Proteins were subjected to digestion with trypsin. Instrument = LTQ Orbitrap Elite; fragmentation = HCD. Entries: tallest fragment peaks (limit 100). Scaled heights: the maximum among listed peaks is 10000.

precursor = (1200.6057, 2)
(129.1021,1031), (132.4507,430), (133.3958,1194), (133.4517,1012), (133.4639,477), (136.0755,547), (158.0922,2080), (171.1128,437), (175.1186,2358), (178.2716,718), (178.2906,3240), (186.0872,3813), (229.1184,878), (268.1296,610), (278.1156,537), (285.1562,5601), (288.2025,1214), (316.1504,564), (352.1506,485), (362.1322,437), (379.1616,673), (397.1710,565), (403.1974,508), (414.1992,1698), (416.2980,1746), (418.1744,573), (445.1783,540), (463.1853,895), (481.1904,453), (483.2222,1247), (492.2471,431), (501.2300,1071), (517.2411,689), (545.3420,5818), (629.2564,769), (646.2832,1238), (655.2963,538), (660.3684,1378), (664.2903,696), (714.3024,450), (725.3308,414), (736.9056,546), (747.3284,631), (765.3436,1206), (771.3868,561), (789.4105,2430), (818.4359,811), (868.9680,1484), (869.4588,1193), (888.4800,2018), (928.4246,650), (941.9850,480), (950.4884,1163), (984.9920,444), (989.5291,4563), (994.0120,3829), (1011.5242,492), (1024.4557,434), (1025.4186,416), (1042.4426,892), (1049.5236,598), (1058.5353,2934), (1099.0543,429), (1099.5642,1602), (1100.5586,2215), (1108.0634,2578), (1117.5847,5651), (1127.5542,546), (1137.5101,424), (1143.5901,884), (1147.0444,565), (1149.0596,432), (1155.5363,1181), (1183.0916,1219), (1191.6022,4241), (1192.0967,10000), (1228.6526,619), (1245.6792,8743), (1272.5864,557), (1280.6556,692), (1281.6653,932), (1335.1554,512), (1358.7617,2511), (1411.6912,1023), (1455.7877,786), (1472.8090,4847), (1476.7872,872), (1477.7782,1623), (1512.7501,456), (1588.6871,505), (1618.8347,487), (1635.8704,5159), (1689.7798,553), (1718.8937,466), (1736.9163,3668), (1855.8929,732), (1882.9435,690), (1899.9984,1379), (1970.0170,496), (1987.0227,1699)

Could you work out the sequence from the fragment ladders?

The neutral mass is 2399.197 Da for the 2+ precursor at m/z 1200.6057.

From a start of water plus a proton (19.018), the y ions read from the C-terminal end:
y1 175.1186: +156.1008 = R
y2 288.2025: +113.0839 = L/I
y3 416.2980: +128.0955 = K
y4 545.3420: +129.0440 = E
y5 660.3684: +115.0264 = D
y6 789.4105: +129.0421 = E
y7 888.4800: +99.0695 = V
y8 989.5291: +101.0491 = T
y9 1117.5847: +128.0556 = Q
y10 1245.6792: +128.0945 = K
y11 1358.7617: +113.0825 = L/I
y12 1472.8090: +114.0473 = N
y13 1635.8704: +163.0614 = Y
y14 1736.9163: +101.0459 = T
y15 1899.9984: +163.0821 = Y
y16 1987.0227: +87.0243 = S
Subtracting the last y ion from MH+: 413.18 = an open gap

We read the b series from the N-terminus, starting from a proton (1.007):
b2 186.0872: +185.0799 = a gap, perhaps A + N, or G + Q
b3 285.1562: +99.0690 = V
b4 414.1992: +129.0430 = E
b5 501.2300: +87.0308 = S
b6 664.2903: +163.0603 = Y
b7 765.3436: +101.0533 = T
b9 1042.4426: +277.0990 = a gap, perhaps N + Y
b10 1155.5363: +113.0937 = L/I
b12 1411.6912: +256.1549 = a gap, perhaps K + Q
b13 1512.7501: +101.0589 = T
b? 1855.8929: +343.1428 = an open gap

Sequence with mass gaps: [gap 185.0799]VESYTYNLKQTVEDEKLR. L is written for L/I.

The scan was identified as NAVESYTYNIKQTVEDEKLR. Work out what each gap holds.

NA weighs 185.080, for the gap of 185.0799.
Peptide mass: 2399.197 Da (calculated).

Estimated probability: 99%
Peak annotations: 175.1186 y1 | 288.2025 y2 | 416.2980 y3 | 545.3420 y4 | 660.3684 y5 | 789.4105 y6 | 888.4800 y7 | 989.5291 y8 | 1117.5847 y9 | 1245.6792 y10 | 1358.7617 y11 | 1472.8090 y12 | 736.9056 y12++ | 1635.8704 y13 | 818.4359 y13++ | 1736.9163 y14 | 868.9680 y14++ | 1899.9984 y15 | 950.4884 y15++ | 1987.0227 y16 | 994.0120 y16++ | 1058.5353 y17++ | 1108.0634 y18++ | 1143.5901 y19++ | 186.0872 b2 | 285.1562 b3 | 414.1992 b4 | 501.2300 b5 | 664.2903 b6 | 765.3436 b7 | 1042.4426 b9 | 1155.5363 b10 | 1411.6912 b12 | 1512.7501 b13 | 1855.8929 b16 | 928.4246 b16++ | 1099.5642 y9-H2O | 1100.5586 y9-NH3 | 1228.6526 y10-NH3 | 1455.7877 y12-NH3 | 1618.8347 y13-NH3 | 1718.8937 y14-H2O | 1882.9435 y15-NH3 | 941.9850 y15-NH3++ | 1970.0170 y16-NH3 | 984.9920 y16-H2O++ | 1049.5236 y17-H2O++ | 1099.0543 y18-H2O++ | 268.1296 b3-NH3 | 397.1710 b4-NH3 | 483.2222 b5-H2O | 646.2832 b6-H2O | 747.3284 b7-H2O | 1025.4186 b9-NH3 | 1137.5101 b10-H2O | 158.0922 a2 | 1191.6022 precursor-H2O++ | 1192.0967 precursor-NH3++ | 171.1128 internal AV | 229.1184 internal VE | 278.1156 internal YN | 316.1504 internal VES | 352.1506 internal SYT | 379.1616 internal TYN | 481.1904 internal ESYT | 492.2471 internal TYNI | 136.0755 Y immonium